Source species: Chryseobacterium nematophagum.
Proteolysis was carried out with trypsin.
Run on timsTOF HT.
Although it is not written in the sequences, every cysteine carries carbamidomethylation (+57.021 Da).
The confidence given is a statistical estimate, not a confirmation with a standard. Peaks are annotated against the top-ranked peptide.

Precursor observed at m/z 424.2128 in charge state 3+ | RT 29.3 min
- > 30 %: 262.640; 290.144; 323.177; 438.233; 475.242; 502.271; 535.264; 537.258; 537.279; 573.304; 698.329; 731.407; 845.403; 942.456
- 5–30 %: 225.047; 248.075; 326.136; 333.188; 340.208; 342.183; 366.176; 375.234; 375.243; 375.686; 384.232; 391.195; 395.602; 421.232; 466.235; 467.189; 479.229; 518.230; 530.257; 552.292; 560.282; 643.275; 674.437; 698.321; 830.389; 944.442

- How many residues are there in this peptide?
  It has 10 residues.

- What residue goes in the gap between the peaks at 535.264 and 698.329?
  The residue mass of tyrosine (Y) is 163.063, which matches the gap of 163.065.

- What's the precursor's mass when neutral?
  (m/z − 1.00728) × 3 = 1269.617 Da.

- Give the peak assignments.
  {"y3 +SLR": 375.234, "y4 +C": 535.264, "y5 +Y": 698.329, "y6 +F": 845.403, "y7 +P": 942.456, "b5": 573.304, "y4-17": 518.230, "internal EKPF": 502.271}

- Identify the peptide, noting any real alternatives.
  - AEKPFYCSLR: 99%

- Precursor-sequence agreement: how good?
  Calculated m/z: 424.2131; error: -0.8 ppm.

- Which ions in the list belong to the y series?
  y3, y4, y5, y6 and y7.

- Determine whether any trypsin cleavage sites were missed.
  No site was missed.